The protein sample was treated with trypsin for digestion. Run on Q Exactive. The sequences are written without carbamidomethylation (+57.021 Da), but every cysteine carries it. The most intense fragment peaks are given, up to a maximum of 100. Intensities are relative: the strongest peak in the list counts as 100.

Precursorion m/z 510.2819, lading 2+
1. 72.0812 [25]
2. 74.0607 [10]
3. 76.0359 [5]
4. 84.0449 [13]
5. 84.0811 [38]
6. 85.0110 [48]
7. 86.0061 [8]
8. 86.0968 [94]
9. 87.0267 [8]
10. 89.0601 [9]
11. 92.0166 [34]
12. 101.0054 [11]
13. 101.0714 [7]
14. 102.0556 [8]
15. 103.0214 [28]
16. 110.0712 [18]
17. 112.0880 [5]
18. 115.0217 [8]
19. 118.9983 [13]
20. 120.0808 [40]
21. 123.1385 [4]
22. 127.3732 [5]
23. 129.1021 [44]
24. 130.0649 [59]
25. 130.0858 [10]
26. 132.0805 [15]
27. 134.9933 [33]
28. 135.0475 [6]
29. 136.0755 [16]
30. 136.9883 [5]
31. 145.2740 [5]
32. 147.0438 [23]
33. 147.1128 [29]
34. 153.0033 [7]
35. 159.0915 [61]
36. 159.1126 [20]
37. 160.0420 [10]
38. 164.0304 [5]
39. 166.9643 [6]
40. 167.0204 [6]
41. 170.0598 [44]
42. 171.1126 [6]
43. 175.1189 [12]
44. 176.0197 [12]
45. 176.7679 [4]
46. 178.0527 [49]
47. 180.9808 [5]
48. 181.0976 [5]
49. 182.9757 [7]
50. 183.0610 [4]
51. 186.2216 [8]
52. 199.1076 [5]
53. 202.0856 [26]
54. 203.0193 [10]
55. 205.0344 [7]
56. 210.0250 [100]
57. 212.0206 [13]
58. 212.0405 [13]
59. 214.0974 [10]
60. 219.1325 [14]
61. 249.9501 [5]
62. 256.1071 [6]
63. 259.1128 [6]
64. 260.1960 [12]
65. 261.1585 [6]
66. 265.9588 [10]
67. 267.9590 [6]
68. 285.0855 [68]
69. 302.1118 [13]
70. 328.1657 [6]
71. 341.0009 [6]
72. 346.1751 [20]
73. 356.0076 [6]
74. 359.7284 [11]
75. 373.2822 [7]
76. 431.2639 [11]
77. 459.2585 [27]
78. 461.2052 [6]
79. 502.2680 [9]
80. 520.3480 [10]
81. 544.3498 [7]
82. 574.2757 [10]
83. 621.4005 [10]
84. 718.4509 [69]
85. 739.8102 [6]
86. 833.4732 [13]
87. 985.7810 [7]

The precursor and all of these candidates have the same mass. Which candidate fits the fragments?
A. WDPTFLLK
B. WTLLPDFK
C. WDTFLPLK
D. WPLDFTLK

Candidate A, WDPTFLLK. Matched b and y ion counts: 9 for A, 2 for B, 6 for C and 3 for D.

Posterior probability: 0.99
What each peak is:
immonium L/I: 86.0968
y6: 718.4509
immonium W: 159.0915
y1-H2O: 129.1021
immonium F: 120.0808
immonium K-NH3: 84.0811
y1: 147.1128
PTFL internal: 459.2585
PTF internal: 346.1751
y7: 833.4732
b2: 302.1118
y2: 260.1960
y6++: 359.7284
y1-NH3: 130.0858
y5: 621.4005
y4: 520.3480
immonium T: 74.0607
y3: 373.2822
PTF-H2O internal: 328.1657
DPTF internal: 461.2052